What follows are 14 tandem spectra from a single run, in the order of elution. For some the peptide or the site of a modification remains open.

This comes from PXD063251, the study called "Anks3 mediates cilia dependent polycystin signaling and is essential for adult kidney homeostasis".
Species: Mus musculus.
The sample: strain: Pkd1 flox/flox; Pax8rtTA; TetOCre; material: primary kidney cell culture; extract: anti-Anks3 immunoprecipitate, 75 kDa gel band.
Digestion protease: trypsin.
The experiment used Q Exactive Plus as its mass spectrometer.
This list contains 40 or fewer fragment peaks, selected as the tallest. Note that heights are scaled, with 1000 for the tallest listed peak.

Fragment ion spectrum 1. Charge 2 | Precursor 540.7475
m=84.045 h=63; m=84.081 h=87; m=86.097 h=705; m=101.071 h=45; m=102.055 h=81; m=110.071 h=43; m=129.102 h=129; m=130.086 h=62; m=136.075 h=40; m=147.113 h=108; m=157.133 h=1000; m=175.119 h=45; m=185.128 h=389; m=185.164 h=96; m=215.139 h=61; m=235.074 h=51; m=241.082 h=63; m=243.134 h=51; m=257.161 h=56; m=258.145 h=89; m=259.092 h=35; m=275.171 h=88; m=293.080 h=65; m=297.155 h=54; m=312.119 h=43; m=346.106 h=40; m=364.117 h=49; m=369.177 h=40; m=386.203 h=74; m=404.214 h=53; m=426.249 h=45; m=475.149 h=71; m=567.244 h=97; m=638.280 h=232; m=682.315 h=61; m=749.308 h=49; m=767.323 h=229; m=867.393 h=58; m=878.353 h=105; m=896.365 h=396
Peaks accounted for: y_1 = 147.113, y_2 = 275.171, y_3 = 404.214, y_4 = 567.244, y_5 = 638.280, y_6 = 767.323, y_7 = 896.365, b_2 = 185.128, y_1-H2O = 129.102, y_1-NH3 = 130.086, y_2-H2O = 257.161, y_2-NH3 = 258.145, y_3-H2O = 386.203, y_6-H2O = 749.308, y_7-H2O = 878.353, a_2 = 157.133, LE-CO internal = 215.139, AM[+31.9898] internal = 235.074, EE-H2O internal = 241.082, LE internal = 243.134, EE internal = 259.092, M[+31.9898]E internal = 293.080, EAM[+31.9898]-H2O internal = 346.106, EAM[+31.9898] internal = 364.117, immonium E-H2O = 84.045, immonium K-NH3 = 84.081, immonium L/I = 86.097, immonium Q = 101.071, immonium E = 102.055
Best candidate: ALEEAM[+31.9898]EQK - strong
Molecular formula: C43H73N11O19S
Monoisotopic mass: 1079.4805 Da
Precursor error: -0.0 ppm
Backbone bonds with an ion: 7 of 8
Protein's organism: Mus musculus

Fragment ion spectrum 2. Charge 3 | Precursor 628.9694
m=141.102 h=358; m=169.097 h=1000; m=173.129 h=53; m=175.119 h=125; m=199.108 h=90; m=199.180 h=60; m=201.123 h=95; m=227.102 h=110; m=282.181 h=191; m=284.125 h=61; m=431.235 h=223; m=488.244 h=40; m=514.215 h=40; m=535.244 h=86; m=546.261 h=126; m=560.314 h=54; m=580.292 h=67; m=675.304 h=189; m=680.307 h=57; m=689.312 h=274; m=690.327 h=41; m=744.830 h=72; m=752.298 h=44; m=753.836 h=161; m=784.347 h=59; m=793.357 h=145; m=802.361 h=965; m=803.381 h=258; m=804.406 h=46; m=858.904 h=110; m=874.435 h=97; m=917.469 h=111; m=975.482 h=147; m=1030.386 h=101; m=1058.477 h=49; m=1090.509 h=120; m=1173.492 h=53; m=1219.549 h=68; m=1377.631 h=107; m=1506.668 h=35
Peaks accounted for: y_1 = 175.119, y_4 = 431.235, y_5 = 546.261, y_6 = 675.304, y_8 = 874.435, y_9 = 975.482, y_9^2 = 488.244, y_10 = 1090.509, y_11 = 1219.549, y_13 = 1377.631, y_13^2 = 689.312, y_14 = 1506.668, y_14^2 = 753.836, y_15^2 = 802.361, y_15^3 = 535.244, y_16^2 = 858.904, b_2 = 169.097, b_3 = 282.181, y_13-H2O^2 = 680.307, y_14-H2O^2 = 744.830, y_15-H2O^2 = 793.357, a_2 = 141.102, PE-CO internal = 199.108, PE internal = 227.102, PEG internal = 284.125, PEGTE internal = 514.215
Best candidate: PALPEGTEDTAKEDAANR - very strong
Molecular formula: C77H125N23O32
Monoisotopic mass: 1883.8861 Da
Precursor error: +0.1 ppm
Backbone bonds with an ion: 12 of 17
Protein's organism: Mus musculus

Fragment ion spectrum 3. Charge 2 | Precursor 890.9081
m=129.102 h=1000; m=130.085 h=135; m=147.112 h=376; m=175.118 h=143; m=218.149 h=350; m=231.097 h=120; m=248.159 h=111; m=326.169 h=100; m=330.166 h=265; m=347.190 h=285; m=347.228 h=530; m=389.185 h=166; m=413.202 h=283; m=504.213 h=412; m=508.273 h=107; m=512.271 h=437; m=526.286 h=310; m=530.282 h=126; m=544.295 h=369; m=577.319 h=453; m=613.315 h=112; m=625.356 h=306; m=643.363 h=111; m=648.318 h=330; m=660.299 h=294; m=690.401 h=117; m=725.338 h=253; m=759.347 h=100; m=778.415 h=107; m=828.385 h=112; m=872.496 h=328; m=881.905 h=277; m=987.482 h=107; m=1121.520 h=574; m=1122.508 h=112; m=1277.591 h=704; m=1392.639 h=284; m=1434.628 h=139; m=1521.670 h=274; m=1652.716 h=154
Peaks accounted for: y_1 = 147.112, y_2 = 218.149, y_3 = 347.190, y_6 = 648.318, y_10 = 1121.520, y_12 = 1277.591, y_13 = 1392.639, y_14 = 1521.670, y_15 = 1652.716, b_3 = 389.185, b_4 = 504.213, b_6 = 660.299, b_13 = 1434.628, y_1-H2O = 129.102, y_1-NH3 = 130.085, y_3-NH3 = 330.166, y_7-H2O = 759.347, parent-H2O^2 = 881.905, ET internal = 231.097
Best candidate: KMEDGVGC[+71.0371]LETAEEAK - moderate

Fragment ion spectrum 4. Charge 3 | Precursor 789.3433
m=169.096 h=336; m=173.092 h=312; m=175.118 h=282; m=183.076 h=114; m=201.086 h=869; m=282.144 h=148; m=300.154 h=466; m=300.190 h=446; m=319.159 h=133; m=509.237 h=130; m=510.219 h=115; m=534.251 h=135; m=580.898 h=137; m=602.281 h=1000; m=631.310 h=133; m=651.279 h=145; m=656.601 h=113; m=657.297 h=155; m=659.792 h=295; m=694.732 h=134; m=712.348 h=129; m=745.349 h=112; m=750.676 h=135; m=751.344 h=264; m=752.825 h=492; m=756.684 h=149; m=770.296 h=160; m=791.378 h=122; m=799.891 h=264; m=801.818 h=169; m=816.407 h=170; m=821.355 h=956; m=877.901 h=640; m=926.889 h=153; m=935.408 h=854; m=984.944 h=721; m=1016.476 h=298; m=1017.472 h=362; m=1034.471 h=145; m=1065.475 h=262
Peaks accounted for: y_1 = 175.118, y_4 = 534.251, y_10^2 = 651.279, y_13^2 = 801.818, y_15^2 = 926.889, b_2 = 201.086, b_3 = 300.154, b_10 = 1065.475, y_10-H3PO4^2 = 602.281, y_11-H3PO4^2 = 659.792, y_13-H3PO4^2 = 752.825, y_14-H3PO4^2 = 821.355, y_15-H3PO4^2 = 877.901, y_16-H3PO4^2 = 935.408, y_17-H3PO4^2 = 984.944, y_18-H3PO4^2 = 1034.471, b_2-H2O = 183.076, b_3-H2O = 282.144, a_2 = 173.092, parent-H3PO4^3 = 756.684
Best candidate: EAVVDLHADDSRIS[+79.9663]EDETER - weak / EAVVDLHADDS[+79.9663]RISEDETER - weak
Protein's organism: Mus musculus

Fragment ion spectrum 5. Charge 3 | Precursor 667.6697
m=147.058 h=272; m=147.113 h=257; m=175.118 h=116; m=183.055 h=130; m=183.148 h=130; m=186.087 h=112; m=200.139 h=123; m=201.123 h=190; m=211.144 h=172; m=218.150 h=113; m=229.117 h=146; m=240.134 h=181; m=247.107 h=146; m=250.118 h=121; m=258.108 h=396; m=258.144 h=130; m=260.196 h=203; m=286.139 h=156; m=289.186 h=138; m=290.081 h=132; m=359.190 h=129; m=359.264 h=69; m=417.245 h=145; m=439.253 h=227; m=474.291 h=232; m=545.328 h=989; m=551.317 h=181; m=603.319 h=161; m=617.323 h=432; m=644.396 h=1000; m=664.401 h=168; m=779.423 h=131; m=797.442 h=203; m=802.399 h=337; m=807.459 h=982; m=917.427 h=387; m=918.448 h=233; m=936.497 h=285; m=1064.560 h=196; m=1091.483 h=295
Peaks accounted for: y_1 = 147.113, y_2 = 218.150, y_3 = 289.186, y_4 = 417.245, y_6 = 617.323, y_8 = 802.399, y_9 = 917.427, y_10 = 1091.483, b_2 = 258.144, b_3 = 359.190, b_7 = 797.442, y_2-H2O = 200.139, y_2-NH3 = 201.123, b_2-H2O = 240.134, b_5-H2O = 551.317, b_6-H2O = 664.401, b_7-H2O = 779.423, PLID internal = 439.253
Best candidate: EKTPLIDLC[+71.0371]DGQAEQAAK - strong
Molecular formula: C84H141N23O31S
Monoisotopic mass: 1999.9885 Da
Precursor error: -0.6 ppm
Backbone bonds with an ion: 11 of 17
Protein's organism: Mus musculus

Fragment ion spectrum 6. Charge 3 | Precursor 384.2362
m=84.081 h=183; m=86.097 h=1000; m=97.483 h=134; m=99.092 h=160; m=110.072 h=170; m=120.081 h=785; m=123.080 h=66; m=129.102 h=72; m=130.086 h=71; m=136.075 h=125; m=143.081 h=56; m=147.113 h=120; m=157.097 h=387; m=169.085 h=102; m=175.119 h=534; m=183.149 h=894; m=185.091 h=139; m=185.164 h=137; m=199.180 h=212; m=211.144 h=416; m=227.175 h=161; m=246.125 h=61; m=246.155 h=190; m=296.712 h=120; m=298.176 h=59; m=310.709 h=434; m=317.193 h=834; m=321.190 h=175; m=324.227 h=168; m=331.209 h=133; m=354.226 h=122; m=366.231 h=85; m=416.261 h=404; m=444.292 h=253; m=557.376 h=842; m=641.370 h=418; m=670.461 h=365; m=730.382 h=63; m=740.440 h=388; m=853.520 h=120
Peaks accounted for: y_1 = 175.119, y_2 = 246.155, y_3 = 317.193, y_4 = 416.261, y_7 = 641.370, y_7^2 = 321.190, y_8 = 740.440, y_9 = 853.520, b_2 = 185.091, b_3 = 298.176, a_2 = 157.097, AA internal = 143.081, PI-CO internal = 183.149, IL-CO internal = 199.180, PI internal = 211.144, IL internal = 227.175, PIL internal = 324.227, immonium L/I = 86.097
Best candidate: SPILVAT[-18.0106]AVAAR - strong
Molecular formula: C52H91N15O14
Monoisotopic mass: 1149.6870 Da
Precursor error: -0.2 ppm
Backbone bonds with an ion: 8 of 11

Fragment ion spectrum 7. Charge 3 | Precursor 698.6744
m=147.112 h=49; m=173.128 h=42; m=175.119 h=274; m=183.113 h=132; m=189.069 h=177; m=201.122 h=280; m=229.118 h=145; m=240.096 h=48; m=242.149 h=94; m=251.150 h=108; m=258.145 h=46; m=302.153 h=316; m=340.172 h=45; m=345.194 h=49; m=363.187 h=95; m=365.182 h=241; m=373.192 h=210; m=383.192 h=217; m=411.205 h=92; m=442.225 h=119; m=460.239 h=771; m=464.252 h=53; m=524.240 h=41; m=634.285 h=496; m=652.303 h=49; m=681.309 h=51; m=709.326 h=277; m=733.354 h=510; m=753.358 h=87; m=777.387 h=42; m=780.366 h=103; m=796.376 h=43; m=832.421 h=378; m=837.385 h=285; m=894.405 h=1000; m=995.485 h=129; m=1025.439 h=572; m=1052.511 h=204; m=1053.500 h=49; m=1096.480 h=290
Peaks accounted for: y_1 = 147.112, y_3 = 363.187, y_4 = 460.239, y_5 = 634.285, y_6 = 733.354, y_7 = 832.421, y_8 = 995.485, y_9 = 1052.511, b_2 = 229.118, y_2-H2O = 258.145, y_4-H2O = 442.225, b_4-H2O = 383.192, a_2 = 201.122, VVC[+71.0371] internal = 373.192
Best candidate: EVATVDGLEQGYVVC[+71.0371]PSEK - strong
Molecular formula: C90H144N22O33S
Monoisotopic mass: 2092.9987 Da
Precursor error: +1.3 ppm
Backbone bonds with an ion: 9 of 18
Protein's organism: Mus musculus

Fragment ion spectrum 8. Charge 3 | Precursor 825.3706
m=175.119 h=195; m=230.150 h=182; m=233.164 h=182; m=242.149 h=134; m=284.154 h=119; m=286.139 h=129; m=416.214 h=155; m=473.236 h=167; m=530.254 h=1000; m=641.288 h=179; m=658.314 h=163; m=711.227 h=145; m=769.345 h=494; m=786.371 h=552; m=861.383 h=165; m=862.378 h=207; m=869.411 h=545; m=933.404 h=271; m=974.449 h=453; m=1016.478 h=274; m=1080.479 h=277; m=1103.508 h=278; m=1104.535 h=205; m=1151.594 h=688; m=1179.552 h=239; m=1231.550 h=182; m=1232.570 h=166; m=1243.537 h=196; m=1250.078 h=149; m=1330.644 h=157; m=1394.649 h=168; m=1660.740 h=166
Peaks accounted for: nothing assigned
Best candidate: none found

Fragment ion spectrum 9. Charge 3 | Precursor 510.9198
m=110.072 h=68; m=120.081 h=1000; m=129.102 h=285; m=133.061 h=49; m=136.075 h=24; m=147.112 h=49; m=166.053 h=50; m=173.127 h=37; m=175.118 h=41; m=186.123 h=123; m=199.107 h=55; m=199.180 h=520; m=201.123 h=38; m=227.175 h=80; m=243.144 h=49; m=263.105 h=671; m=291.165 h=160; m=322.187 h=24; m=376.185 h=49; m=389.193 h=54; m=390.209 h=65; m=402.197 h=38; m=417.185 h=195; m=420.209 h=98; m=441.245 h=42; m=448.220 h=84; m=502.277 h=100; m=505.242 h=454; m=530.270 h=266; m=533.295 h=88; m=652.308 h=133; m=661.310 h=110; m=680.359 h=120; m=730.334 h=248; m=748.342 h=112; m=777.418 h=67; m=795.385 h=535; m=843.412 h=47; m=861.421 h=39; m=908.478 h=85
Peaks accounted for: y_1 = 166.053, y_2 = 263.105, y_4 = 448.220, y_5 = 505.242, y_6 = 652.308, y_5-CH4SO = 441.245, b_4-H2O = 417.185, b_5-H2O = 530.270, b_6-H2O = 661.310, b_7-H2O = 748.342, b_8-H2O = 861.421, a_2 = 199.107, SL-CO internal = 173.127, GK internal = 186.123, SL internal = 201.123, GGK internal = 243.144, AHL internal = 322.187, FGGK internal = 390.209, immonium H = 110.072, immonium F = 120.081
Best candidate: EPAHLMSLFGGKPM[+15.9949] - strong
Molecular formula: C68H107N17O19S2
Monoisotopic mass: 1529.7371 Da
Precursor error: +0.3 ppm
Backbone bonds with an ion: 5 of 13
Peptide ends: one end was not made by the enzyme

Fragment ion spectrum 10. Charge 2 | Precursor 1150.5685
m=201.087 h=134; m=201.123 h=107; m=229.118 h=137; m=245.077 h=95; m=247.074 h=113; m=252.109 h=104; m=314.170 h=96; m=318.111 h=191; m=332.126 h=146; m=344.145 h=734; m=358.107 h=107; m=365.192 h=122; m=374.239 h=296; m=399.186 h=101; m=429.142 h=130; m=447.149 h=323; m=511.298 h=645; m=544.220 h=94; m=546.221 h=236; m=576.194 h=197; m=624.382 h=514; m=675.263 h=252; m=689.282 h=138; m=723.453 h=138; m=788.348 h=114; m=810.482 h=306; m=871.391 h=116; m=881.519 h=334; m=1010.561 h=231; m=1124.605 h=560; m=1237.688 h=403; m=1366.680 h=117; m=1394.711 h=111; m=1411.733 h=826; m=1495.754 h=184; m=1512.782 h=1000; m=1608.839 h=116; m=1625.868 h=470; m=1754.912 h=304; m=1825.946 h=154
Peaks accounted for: y_3 = 374.239, y_4 = 511.298, y_5 = 624.382, y_6 = 723.453, y_7 = 810.482, y_8 = 881.519, y_9 = 1010.561, y_10 = 1124.605, y_11 = 1237.688, y_12 = 1411.733, y_13 = 1512.782, y_14 = 1625.868, y_15 = 1754.912, y_16 = 1825.946, b_2 = 229.118, b_3 = 344.145, b_5 = 546.221, b_6 = 675.263, b_7 = 788.348, y_12-NH3 = 1394.711, y_13-NH3 = 1495.754, y_14-NH3 = 1608.839, b_8-H2O = 871.391, a_2 = 201.123, AE internal = 201.087, ED internal = 245.077, DM internal = 247.074, HN internal = 252.109, AEL internal = 314.170, DMA internal = 318.111, MAE internal = 332.126, LHN internal = 365.192
Best candidate: VEDMAELTC[+71.0371]LNEASVLHNLK - strong
Molecular formula: C97H162N26O34S2
Monoisotopic mass: 2299.1188 Da
Precursor error: +1.6 ppm
Backbone bonds with an ion: 16 of 19

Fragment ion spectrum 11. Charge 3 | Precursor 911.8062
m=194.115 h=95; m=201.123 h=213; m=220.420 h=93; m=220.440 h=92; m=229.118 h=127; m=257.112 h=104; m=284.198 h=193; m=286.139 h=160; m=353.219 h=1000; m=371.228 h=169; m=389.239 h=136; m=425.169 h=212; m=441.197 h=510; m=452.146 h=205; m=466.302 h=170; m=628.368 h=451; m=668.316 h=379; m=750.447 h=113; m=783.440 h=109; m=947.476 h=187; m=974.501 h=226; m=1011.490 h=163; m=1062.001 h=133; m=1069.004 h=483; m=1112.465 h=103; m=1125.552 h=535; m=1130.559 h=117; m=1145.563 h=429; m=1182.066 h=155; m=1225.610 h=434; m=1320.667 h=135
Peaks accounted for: y_3 = 389.239, y_6 = 750.447, y_12 = 1320.667, y_17^2 = 1011.490, y_18^2 = 1069.004, y_19^2 = 1125.552, y_21^2 = 1225.610, b_3 = 284.198, b_4 = 371.228, b_10 = 1130.559, b_4-H2O = 353.219, b_5-H2O = 466.302, IS internal = 201.123, LD internal = 229.118
Best candidate: GIISILDEEC[+57.0215]LR[+14.0157]PGEATDLTFLEK - very weak / GIISILDE[+14.0157]EC[+57.0215]LRPGEATDLTFLEK - very weak / GIISILDEE[+14.0157]C[+57.0215]LRPGEATDLTFLEK - very weak

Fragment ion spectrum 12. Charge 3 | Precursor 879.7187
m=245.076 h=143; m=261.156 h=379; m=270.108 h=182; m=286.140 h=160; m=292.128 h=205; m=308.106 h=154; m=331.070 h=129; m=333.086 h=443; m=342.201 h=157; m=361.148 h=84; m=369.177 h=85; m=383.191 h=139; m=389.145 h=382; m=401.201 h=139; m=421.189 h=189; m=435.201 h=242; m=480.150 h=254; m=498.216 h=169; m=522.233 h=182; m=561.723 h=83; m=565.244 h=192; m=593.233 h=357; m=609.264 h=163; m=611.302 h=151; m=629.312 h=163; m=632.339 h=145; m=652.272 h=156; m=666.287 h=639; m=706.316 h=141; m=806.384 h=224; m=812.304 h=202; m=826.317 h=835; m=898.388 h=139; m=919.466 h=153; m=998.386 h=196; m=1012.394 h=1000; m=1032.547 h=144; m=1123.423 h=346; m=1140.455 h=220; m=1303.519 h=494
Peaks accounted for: y_2 = 261.156, y_3 = 435.201, y_4 = 522.233, y_5 = 609.264, y_6 = 666.287, y_7 = 826.317, y_8 = 1012.394, y_9 = 1140.455, y_10 = 1303.519, b_3 = 333.086, b_4 = 480.150, b_5 = 593.233, b_6 = 706.316, y_9-NH3 = 1123.423, y_9-H2O^2 = 561.723, a_5 = 565.244, DLG internal = 286.140, YQ internal = 292.128, C[+57.0215]F internal = 308.106, IID internal = 342.201, LGTE internal = 401.201, C[+57.0215]FI internal = 421.189
Best candidate: GDC[+57.0215]FIIDLGTEIYQWC[+57.0215]GSSC[+71.0371]NK - strong
Molecular formula: C113H169N29O38S3
Monoisotopic mass: 2636.1345 Da
Precursor error: -0.1 ppm
Backbone bonds with an ion: 13 of 21
Protein's organism: Mus musculus

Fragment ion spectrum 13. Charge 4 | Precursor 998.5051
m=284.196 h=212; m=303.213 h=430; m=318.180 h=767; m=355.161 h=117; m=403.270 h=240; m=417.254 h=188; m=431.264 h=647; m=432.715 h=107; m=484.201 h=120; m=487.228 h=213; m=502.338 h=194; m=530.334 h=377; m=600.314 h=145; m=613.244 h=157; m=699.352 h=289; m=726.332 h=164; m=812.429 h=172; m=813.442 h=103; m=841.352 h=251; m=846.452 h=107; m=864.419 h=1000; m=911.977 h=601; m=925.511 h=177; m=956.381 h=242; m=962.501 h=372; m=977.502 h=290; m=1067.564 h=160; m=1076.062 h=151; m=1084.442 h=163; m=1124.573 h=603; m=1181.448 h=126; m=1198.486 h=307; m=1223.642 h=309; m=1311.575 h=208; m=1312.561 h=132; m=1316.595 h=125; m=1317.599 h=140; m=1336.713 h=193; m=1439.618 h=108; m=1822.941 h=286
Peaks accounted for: y_2 = 303.213, y_7 = 864.419, y_7^2 = 432.715, y_8 = 977.502, y_9 = 1124.573, y_10 = 1223.642, y_11 = 1336.713, y_16 = 1822.941, y_16^2 = 911.977, y_17^2 = 962.501, y_19^2 = 1076.062, b_3 = 318.180, b_4 = 431.264, b_5 = 530.334, a_4 = 403.270, a_5 = 502.338, VAL internal = 284.196, PQE internal = 355.161, PQEE internal = 484.201, PGGFQ internal = 487.228, PGGFQL internal = 600.314, PQEEE internal = 613.244, PQEEEL internal = 726.332
Best candidate: FVALVPQEEELDDQNIQVTPGGFQLVFLPYADDKR - strong
Molecular formula: C182H276N44O57
Monoisotopic mass: 3990.0051 Da
Precursor error: -3.5 ppm
Backbone bonds with an ion: 12 of 34
Protein's organism: Mus musculus
Peptide ends: one end was not made by the enzyme

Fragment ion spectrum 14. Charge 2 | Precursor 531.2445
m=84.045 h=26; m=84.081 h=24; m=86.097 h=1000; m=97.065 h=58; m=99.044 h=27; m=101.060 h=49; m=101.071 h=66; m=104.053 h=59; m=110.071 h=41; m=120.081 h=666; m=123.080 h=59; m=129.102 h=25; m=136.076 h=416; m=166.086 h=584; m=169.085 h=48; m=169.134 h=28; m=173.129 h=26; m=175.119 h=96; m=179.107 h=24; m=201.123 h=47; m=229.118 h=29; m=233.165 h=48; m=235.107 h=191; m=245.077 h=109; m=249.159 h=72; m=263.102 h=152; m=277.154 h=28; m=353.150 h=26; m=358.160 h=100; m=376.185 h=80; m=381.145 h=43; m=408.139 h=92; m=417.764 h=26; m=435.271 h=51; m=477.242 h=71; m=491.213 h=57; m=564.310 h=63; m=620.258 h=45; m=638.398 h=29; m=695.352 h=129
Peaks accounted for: y_1 = 166.086, b_2 = 263.102, b_3 = 376.185, b_4 = 491.213, b_5 = 620.258, a_2 = 235.107, LD-CO internal = 201.123, LD internal = 229.118, DE internal = 245.077, YI-CO internal = 249.159, YI internal = 277.154, LDE internal = 358.160, DEY internal = 408.139, immonium E-H2O = 84.045, immonium L/I = 86.097, immonium F = 120.081, immonium Y = 136.076
Best candidate: DFLDEYIF - strong
Molecular formula: C52H68N8O16
Monoisotopic mass: 1060.4753 Da
Precursor error: -0.8 ppm
Backbone bonds with an ion: 5 of 7
Peptide ends: one end was not made by the enzyme